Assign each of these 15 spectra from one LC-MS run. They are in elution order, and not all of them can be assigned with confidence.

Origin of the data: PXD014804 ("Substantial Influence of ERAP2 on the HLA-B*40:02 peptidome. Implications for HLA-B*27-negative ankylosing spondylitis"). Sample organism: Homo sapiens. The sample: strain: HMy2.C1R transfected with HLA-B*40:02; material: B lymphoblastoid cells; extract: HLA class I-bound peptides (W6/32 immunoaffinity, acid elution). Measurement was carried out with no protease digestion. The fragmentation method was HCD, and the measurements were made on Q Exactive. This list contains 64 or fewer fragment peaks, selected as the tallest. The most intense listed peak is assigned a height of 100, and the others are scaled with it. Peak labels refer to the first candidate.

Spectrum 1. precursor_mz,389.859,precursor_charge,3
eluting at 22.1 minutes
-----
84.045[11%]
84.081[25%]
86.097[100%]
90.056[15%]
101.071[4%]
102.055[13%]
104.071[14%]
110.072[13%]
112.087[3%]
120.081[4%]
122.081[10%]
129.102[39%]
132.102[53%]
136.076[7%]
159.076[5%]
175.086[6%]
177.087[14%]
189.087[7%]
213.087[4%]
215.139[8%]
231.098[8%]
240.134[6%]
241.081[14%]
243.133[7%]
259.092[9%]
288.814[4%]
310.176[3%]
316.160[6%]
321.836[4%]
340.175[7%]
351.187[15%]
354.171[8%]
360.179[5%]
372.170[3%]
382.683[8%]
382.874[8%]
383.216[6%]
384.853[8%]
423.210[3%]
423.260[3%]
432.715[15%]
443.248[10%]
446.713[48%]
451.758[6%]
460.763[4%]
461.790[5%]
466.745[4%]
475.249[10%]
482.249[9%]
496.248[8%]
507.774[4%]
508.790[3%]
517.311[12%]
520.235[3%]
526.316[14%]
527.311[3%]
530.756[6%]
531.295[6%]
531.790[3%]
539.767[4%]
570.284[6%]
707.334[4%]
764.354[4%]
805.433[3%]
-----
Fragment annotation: y1 = 90.056 | y2 = 177.087 | b3 = 423.210 | b4 = 570.284 | b5 = 707.334 | b5++ = 354.171 | b6 = 764.354 | b6++ = 382.683 | b7++ = 446.713 | b8++ = 496.248 | b9++ = 539.767 | y2-H2O = 159.076 | y8-H2O++ = 432.715 | b9-H2O++ = 530.756 | immonium E-H2O = 84.045 | immonium Q = 101.071 | immonium E = 102.055 | immonium H = 110.072 | immonium R-NH3 = 112.087 | immonium F = 120.081
Proposed peptide: REHFHGQVSA
Estimated probability: 0.99
Molecular formula: C50H74N18O15 | Theoretical neutral mass: 1166.5581 Da | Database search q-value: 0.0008

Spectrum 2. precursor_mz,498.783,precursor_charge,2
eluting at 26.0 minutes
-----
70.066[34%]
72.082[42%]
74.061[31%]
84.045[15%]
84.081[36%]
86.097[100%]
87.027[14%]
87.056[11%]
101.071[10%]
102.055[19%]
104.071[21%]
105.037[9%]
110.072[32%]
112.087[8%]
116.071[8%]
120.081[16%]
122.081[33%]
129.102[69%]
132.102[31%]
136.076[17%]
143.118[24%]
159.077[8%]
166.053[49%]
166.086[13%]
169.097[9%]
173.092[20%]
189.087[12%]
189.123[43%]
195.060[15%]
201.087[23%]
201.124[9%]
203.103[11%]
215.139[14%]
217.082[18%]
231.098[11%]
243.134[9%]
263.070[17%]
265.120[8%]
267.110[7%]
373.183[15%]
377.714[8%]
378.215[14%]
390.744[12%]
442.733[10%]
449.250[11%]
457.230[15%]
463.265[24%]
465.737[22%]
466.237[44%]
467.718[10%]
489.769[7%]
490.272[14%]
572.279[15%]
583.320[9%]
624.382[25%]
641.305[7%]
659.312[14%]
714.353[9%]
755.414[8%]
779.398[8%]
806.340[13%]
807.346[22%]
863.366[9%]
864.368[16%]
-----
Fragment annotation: y6 = 624.382 | y7++ = 390.744 | b2 = 217.082 | b3 = 373.183 | b5 = 583.320 | a2 = 189.087 | precursor-NH3++ = 490.272 | immonium P = 70.066 | immonium E-H2O = 84.045 | immonium L/I = 86.097 | immonium E = 102.055 | immonium R-NH3 = 112.087
Proposed peptide: SERPLPRAA
Estimated probability: 0.90
Molecular formula: C42H73N15O13 | Theoretical neutral mass: 995.5512 Da | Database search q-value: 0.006

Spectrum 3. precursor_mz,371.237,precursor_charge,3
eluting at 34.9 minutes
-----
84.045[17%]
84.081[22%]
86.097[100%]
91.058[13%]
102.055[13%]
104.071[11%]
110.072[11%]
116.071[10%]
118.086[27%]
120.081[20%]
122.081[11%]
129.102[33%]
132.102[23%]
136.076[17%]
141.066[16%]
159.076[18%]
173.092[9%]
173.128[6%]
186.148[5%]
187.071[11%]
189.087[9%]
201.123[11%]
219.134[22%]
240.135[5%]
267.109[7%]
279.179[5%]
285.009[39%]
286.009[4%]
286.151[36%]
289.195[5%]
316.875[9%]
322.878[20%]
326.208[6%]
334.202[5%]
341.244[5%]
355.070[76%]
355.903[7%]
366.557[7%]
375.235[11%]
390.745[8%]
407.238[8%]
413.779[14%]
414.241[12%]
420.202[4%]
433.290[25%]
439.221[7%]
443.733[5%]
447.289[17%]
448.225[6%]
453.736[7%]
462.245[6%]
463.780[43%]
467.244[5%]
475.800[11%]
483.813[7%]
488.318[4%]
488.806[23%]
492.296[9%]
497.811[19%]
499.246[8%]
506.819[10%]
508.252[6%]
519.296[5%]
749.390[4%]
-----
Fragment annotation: y1 = 118.086 | y2 = 219.134 | y7++ = 413.779 | b2 = 286.151 | b5++ = 334.202 | b6++ = 390.745 | b7++ = 447.289 | b8++ = 497.811 | y2-H2O = 201.123 | b8-H2O++ = 488.806 | immonium E-H2O = 84.045 | immonium K-NH3 = 84.081 | immonium L/I = 86.097 | immonium E = 102.055
Proposed peptide: REPRKIITV
Estimated probability: 0.99
Molecular formula: C49H90N16O13 | Theoretical neutral mass: 1110.6873 Da | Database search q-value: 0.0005

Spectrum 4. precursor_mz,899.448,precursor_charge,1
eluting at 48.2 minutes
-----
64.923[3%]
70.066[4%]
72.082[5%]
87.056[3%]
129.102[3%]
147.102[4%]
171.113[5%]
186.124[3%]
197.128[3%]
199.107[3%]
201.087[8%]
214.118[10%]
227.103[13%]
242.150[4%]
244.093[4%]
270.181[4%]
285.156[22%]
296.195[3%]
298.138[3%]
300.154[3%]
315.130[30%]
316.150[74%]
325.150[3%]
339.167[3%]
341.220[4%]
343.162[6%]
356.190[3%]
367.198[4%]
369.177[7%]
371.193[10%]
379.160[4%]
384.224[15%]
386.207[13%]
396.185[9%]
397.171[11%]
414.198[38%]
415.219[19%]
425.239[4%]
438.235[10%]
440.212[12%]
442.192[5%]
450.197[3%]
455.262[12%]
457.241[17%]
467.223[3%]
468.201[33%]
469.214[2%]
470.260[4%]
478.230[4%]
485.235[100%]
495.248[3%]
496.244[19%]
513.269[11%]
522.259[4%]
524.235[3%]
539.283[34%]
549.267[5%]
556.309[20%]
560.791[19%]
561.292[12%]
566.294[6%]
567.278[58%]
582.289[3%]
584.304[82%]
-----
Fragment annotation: y3 = 316.150 | y4 = 415.219 | b2 = 201.087 | b3 = 315.130 | b4 = 414.198 | b5 = 485.235 | b6 = 584.304 | y3-H2O = 298.138 | b4-H2O = 396.185 | b4-NH3 = 397.171 | b5-H2O = 467.223 | b6-H2O = 566.294 | b6-NH3 = 567.278 | a4 = 386.207 | a5 = 457.241 | a6 = 556.309 | internal-VA = 171.113 | internal-NV-CO = 186.124 | internal-VP = 197.128 | internal-PE-CO = 199.107 | internal-NV = 214.118 | internal-PE = 227.103 | internal-EN = 244.093 | internal-VAV = 270.181 | internal-NVA = 285.156 | internal-ENV-H2O = 325.150 | internal-ENV = 343.162 | internal-NVAV = 384.224 | immonium P = 70.066 | immonium V = 72.082 | immonium N = 87.056
Proposed peptide: AENVAVPEA
Estimated probability: 0.99
Molecular formula: C38H62N10O15 | Theoretical neutral mass: 898.4396 Da | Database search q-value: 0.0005

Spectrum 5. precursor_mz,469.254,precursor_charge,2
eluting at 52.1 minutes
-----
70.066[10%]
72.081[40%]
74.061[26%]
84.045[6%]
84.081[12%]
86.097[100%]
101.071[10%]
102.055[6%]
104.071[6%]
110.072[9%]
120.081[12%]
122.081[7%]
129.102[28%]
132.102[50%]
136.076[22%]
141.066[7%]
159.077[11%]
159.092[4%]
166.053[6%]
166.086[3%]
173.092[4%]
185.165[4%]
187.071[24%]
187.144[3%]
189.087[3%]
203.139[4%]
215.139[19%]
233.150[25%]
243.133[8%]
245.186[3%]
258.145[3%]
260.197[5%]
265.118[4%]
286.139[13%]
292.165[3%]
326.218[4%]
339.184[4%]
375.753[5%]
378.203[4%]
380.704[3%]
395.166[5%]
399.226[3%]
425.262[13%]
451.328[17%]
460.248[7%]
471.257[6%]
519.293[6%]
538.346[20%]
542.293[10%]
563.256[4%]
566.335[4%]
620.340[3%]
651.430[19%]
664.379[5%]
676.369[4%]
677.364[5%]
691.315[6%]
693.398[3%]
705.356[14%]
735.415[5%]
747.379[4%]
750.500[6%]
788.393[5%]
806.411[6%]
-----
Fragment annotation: y1 = 132.102 | y2 = 233.150 | b2 = 187.071 | b5 = 471.257 | b6 = 542.293 | b7 = 705.356 | b8 = 806.411 | y2-H2O = 215.139 | y3-H2O = 378.203 | b8-H2O = 788.393 | a2 = 159.077 | a7 = 677.364 | precursor-H2O++ = 460.248 | internal-EK = 258.145 | internal-YT = 265.118 | immonium V = 72.081 | immonium T = 74.061 | immonium E-H2O = 84.045 | immonium K-NH3 = 84.081 | immonium L/I = 86.097 | immonium E = 102.055 | immonium Y = 136.076
Proposed peptide: GEKGVAYTL
Estimated probability: 0.99
Molecular formula: C42H68N10O14 | Theoretical neutral mass: 936.4916 Da | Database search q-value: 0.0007

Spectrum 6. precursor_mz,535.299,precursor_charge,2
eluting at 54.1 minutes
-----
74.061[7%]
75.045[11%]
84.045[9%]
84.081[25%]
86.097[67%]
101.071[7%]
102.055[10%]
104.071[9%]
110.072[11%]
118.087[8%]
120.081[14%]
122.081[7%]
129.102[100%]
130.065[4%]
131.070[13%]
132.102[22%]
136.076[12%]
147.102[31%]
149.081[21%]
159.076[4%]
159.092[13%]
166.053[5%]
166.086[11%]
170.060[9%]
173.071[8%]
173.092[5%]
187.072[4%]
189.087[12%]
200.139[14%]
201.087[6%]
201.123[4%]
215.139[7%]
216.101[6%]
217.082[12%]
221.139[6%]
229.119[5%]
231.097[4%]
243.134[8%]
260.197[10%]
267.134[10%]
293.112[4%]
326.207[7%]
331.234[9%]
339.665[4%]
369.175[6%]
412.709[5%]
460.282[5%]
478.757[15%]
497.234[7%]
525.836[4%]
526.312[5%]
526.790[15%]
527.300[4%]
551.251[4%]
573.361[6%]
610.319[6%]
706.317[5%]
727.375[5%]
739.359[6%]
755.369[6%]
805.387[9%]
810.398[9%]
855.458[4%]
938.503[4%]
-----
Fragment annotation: y1 = 132.102 | y2 = 260.197 | y3 = 331.234 | y5 = 573.361 | b3 = 369.175 | b4 = 497.234 | b5 = 610.319 | b6 = 739.359 | b7 = 810.398 | a1 = 84.045 | precursor-NH3++ = 526.790 | immonium K-NH3 = 84.081 | immonium L/I = 86.097 | immonium Q = 101.071 | immonium E = 102.055
Proposed peptide: (-17.03)-QEKQIEAKI
Estimated probability: 0.99
Molecular formula: C47H80N12O16 | Theoretical neutral mass: 1068.5815 Da | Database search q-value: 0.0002

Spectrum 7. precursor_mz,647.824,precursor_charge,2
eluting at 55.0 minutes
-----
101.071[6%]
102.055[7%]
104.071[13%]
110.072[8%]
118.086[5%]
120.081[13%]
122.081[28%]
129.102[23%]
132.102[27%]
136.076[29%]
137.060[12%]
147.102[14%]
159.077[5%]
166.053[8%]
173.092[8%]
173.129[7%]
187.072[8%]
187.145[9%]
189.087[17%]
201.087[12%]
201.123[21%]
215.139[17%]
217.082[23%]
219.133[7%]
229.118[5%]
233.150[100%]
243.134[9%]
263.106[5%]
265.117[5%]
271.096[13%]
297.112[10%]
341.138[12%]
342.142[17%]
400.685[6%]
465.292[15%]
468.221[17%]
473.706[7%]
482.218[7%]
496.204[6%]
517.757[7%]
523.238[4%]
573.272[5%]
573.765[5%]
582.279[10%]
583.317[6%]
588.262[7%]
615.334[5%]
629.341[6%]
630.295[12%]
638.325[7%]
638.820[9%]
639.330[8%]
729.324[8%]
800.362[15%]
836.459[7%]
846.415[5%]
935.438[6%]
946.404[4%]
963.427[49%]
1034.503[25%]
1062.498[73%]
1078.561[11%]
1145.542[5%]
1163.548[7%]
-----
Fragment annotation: y1 = 132.102 | y2 = 233.150 | y7 = 836.459 | y9 = 1078.561 | b2 = 217.082 | b6 = 729.324 | b7 = 800.362 | b7++ = 400.685 | b8 = 963.427 | b8++ = 482.218 | b9 = 1062.498 | b10 = 1163.548 | b10++ = 582.279 | y2-H2O = 215.139 | b8-NH3 = 946.404 | b8-NH3++ = 473.706 | b9-NH3++ = 523.238 | b10-H2O = 1145.542 | b10-H2O++ = 573.272 | b10-NH3++ = 573.765 | a2 = 189.087 | a8 = 935.438 | a9 = 1034.503 | precursor-H2O++ = 638.820 | internal-VT-CO = 173.129 | internal-VT = 201.123 | immonium Q = 101.071 | immonium E = 102.055 | immonium Y = 136.076
Proposed peptide: SENQNRAYVTL
Estimated probability: 0.99
Molecular formula: C54H87N17O20 | Theoretical neutral mass: 1293.6313 Da | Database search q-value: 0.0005

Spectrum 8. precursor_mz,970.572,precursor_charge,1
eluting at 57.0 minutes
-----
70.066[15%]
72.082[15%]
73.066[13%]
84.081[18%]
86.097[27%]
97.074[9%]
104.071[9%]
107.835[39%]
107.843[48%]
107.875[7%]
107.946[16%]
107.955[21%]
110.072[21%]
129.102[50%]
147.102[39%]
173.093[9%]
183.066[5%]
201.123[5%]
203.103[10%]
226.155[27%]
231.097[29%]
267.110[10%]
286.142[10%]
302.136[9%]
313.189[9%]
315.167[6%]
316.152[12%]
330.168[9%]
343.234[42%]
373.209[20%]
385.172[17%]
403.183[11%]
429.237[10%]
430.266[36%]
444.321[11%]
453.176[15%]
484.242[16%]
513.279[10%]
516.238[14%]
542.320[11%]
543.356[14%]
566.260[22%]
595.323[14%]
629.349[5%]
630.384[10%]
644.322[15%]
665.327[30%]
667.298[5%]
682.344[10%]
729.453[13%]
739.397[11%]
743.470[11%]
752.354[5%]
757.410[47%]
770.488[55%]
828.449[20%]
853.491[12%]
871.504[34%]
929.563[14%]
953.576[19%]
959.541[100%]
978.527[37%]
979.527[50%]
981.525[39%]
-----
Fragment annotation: y7 = 770.488 | b5 = 513.279 | b8 = 853.491 | b6-NH3 = 595.323 | a2 = 173.093 | immonium V = 72.082 | immonium L/I = 86.097
Proposed peptide: AEVGRVLQV
Estimated probability: 0.90
Molecular formula: C42H75N13O13 | Theoretical neutral mass: 969.5607 Da | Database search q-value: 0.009

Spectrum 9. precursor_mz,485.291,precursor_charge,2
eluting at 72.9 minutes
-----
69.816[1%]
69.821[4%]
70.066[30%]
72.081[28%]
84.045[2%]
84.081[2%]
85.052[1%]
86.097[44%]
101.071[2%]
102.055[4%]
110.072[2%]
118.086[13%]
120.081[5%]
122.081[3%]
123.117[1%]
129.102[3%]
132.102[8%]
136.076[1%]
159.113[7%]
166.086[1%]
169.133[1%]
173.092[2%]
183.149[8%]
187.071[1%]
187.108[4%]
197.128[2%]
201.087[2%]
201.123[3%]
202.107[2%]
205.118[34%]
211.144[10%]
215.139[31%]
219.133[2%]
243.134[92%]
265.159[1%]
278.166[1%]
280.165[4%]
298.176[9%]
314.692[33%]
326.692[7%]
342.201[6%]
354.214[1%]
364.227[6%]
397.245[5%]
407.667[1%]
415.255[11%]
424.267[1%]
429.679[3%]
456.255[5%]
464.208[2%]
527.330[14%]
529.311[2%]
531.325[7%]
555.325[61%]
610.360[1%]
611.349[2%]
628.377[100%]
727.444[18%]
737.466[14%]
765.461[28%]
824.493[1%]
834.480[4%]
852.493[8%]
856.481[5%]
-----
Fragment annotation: y1 = 118.086 | y2 = 205.118 | y5 = 531.325 | y6 = 628.377 | y6++ = 314.692 | y7 = 727.444 | y7++ = 364.227 | y8 = 856.481 | b2 = 243.134 | b3 = 342.201 | b7 = 765.461 | b8 = 852.493 | y2-H2O = 187.108 | y6-NH3 = 611.349 | b8-H2O = 834.480 | a2 = 215.139 | a7 = 737.466 | a8 = 824.493 | internal-VP-CO = 169.133 | internal-VP = 197.128 | internal-PGLR = 424.267 | immonium P = 70.066 | immonium V = 72.081 | immonium E-H2O = 84.045 | immonium L/I = 86.097 | immonium E = 102.055
Proposed peptide: LEVPGLRSV
Estimated probability: 0.90
Competing matches: LEVPGRLSV (prob. 0.05)
These differ by one swap of neighbours.
Molecular formula: C43H76N12O13 | Theoretical neutral mass: 968.5655 Da | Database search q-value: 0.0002

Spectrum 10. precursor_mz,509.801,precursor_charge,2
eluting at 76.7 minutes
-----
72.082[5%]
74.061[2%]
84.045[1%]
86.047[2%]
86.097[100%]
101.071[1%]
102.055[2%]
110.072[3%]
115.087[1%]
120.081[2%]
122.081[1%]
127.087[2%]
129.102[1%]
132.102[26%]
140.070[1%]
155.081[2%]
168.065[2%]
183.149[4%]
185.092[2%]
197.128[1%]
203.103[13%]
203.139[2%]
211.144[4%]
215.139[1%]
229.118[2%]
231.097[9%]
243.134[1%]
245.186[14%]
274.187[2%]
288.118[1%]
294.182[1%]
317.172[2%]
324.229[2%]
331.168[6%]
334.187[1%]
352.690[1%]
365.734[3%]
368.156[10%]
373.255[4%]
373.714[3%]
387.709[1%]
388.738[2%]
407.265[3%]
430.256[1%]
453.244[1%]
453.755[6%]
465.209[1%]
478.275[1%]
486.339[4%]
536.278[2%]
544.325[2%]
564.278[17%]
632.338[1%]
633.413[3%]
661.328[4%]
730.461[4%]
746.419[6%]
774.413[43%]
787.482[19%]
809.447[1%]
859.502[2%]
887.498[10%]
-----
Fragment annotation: y1 = 132.102 | y2 = 245.186 | b2 = 231.097 | b3 = 368.156 | b4 = 465.209 | b5 = 564.278 | b6 = 661.328 | b6++ = 331.168 | b7 = 774.413 | b7++ = 387.709 | b8 = 887.498 | a1 = 74.061 | a2 = 203.103 | a7 = 746.419 | a8 = 859.502 | internal-PI-CO = 183.149 | internal-PV = 197.128 | internal-PI = 211.144 | internal-PVP = 294.182 | internal-PII = 324.229 | internal-HPV = 334.187 | internal-PVPI = 407.265 | immonium V = 72.082 | immonium E-H2O = 84.045 | immonium L/I = 86.097 | immonium E = 102.055 | immonium H = 110.072
Proposed peptide: TEHPVPIIL
Estimated probability: 0.99
Molecular formula: C48H79N11O13 | Theoretical neutral mass: 1017.5859 Da | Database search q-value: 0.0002

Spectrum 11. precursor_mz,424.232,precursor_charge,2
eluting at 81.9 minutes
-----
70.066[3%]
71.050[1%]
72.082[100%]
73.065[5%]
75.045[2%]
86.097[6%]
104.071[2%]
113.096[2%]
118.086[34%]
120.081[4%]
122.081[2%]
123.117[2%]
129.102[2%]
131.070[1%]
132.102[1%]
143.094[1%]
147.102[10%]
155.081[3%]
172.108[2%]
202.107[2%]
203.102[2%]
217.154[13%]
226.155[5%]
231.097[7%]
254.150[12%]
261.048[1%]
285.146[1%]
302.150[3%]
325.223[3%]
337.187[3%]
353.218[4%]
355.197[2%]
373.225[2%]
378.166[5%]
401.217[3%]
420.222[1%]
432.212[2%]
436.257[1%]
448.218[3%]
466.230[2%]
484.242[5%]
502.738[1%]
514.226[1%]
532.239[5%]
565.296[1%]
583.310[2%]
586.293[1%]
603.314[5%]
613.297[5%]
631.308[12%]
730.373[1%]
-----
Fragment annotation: y1 = 118.086 | y2 = 217.154 | b2 = 231.097 | b3 = 378.166 | b5 = 532.239 | b6 = 631.308 | b7 = 730.373 | b5-H2O = 514.226 | b6-H2O = 613.297 | a2 = 203.102 | a6 = 603.314 | internal-PG = 155.081 | internal-PGV = 254.150 | internal-FPG = 302.150 | internal-PGVV = 353.218 | internal-FPGV = 401.217 | immonium P = 70.066 | immonium V = 72.082 | immonium F = 120.081
Proposed peptide: TEFPGVVV
Estimated probability: 0.99
Molecular formula: C40H62N8O12 | Theoretical neutral mass: 846.4487 Da | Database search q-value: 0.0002

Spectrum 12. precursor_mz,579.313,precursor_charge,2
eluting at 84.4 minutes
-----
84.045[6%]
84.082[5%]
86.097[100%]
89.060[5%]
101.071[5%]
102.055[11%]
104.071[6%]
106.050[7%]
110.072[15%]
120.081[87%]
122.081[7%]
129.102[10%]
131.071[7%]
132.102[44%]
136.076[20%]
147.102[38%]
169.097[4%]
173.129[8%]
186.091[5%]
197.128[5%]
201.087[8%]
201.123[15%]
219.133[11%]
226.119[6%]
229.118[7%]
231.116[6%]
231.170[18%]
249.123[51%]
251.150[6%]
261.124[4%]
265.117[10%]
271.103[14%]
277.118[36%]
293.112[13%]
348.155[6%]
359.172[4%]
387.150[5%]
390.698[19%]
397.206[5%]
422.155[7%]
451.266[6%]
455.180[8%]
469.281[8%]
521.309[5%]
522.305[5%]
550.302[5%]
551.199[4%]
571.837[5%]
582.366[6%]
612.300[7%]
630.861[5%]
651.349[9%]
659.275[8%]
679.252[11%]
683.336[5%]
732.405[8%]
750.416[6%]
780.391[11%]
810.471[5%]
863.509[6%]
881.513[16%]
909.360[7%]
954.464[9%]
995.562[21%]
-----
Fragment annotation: y1 = 132.102 | y2 = 231.170 | y4 = 469.281 | y5 = 582.366 | y7 = 810.471 | y8 = 881.513 | b2 = 277.118 | b3 = 348.155 | y4-H2O = 451.266 | y8-H2O = 863.509 | a2 = 249.123 | internal-TV-CO = 173.129 | internal-EA = 201.087 | internal-TV = 201.123 | internal-EV = 229.118 | internal-LH = 251.150 | immonium E-H2O = 84.045 | immonium L/I = 86.097 | immonium E = 102.055 | immonium H = 110.072 | immonium F = 120.081
Proposed peptide: FEAEVLHTVL
Estimated probability: 0.99
Molecular formula: C54H84N12O16 | Theoretical neutral mass: 1156.6128 Da | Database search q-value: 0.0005

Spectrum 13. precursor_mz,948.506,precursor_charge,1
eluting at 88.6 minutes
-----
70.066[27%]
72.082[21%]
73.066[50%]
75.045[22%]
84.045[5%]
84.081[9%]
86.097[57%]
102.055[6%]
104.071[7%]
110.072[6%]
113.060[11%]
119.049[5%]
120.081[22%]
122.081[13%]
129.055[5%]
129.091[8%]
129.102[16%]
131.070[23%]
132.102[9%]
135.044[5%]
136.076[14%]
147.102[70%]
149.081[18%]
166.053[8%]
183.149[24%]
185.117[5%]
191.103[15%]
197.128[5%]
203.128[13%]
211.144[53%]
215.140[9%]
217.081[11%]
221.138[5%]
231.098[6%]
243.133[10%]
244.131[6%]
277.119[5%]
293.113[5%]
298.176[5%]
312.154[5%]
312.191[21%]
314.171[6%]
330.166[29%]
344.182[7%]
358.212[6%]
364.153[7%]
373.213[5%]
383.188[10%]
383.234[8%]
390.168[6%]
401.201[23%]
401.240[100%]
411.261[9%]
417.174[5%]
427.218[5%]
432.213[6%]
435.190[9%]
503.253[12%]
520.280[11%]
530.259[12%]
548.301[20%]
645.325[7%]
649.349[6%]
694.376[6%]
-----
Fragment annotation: y2 = 191.103 | y4 = 401.240 | b2 = 217.081 | b3 = 330.166 | b4 = 401.201 | b6 = 645.325 | b5-H2O = 530.259 | internal-PIT = 312.191 | internal-ELA = 314.171 | internal-FPI = 358.212 | immonium P = 70.066 | immonium E-H2O = 84.045 | immonium L/I = 86.097 | immonium E = 102.055 | immonium F = 120.081
Proposed peptide: SELAFPITA
Estimated probability: 0.99
Molecular formula: C44H69N9O14 | Theoretical neutral mass: 947.4964 Da | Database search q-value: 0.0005

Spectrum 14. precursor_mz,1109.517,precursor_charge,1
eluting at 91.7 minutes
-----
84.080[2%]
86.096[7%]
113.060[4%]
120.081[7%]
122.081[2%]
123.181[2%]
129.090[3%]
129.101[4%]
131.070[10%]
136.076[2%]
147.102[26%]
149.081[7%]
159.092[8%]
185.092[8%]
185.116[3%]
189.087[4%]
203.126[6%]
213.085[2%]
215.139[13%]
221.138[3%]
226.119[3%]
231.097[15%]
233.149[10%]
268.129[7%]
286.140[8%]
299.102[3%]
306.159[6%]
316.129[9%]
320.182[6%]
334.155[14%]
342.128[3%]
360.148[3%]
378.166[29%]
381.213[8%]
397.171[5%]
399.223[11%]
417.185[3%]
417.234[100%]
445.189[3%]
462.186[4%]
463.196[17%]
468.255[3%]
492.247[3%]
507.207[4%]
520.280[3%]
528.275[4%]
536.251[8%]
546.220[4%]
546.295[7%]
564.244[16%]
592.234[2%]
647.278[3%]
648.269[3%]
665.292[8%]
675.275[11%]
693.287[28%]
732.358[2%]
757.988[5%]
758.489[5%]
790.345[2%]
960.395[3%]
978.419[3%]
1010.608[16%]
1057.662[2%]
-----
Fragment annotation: y2 = 233.149 | y3 = 320.182 | y4 = 417.234 | y6 = 732.358 | b2 = 231.097 | b3 = 378.166 | b4 = 564.244 | b5 = 693.287 | b6 = 790.345 | b8 = 978.419 | y2-H2O = 215.139 | y4-H2O = 399.223 | b5-H2O = 675.275 | a4 = 536.251 | a5 = 665.292 | internal-PS = 185.092 | internal-ST = 189.087 | internal-PST-H2O = 268.129 | internal-PST = 286.140 | internal-FW-CO = 306.159 | internal-WE = 316.129 | internal-FW = 334.155 | internal-EFW-H2O = 445.189 | internal-EFW = 463.196 | immonium L/I = 86.096 | immonium F = 120.081 | immonium W = 159.092
Proposed peptide: TEFWEPSTL
Estimated probability: 0.99
Molecular formula: C52H72N10O17 | Theoretical neutral mass: 1108.5077 Da | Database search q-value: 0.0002

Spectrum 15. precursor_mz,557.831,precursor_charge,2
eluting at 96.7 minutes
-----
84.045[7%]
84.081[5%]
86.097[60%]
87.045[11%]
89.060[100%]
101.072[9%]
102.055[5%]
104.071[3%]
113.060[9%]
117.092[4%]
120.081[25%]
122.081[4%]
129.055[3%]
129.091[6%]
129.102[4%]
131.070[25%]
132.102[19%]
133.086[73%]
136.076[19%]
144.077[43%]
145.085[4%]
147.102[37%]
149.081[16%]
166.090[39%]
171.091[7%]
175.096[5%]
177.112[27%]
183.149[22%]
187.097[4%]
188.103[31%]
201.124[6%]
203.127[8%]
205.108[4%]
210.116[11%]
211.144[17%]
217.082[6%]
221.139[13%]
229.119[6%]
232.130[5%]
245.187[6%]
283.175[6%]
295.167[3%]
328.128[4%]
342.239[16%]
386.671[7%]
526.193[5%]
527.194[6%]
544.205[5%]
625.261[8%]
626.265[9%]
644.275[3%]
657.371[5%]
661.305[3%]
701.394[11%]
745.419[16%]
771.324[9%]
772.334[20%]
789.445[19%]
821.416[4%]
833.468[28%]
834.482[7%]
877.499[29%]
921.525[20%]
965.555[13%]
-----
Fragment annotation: nothing assigned
Proposed peptide: no confident match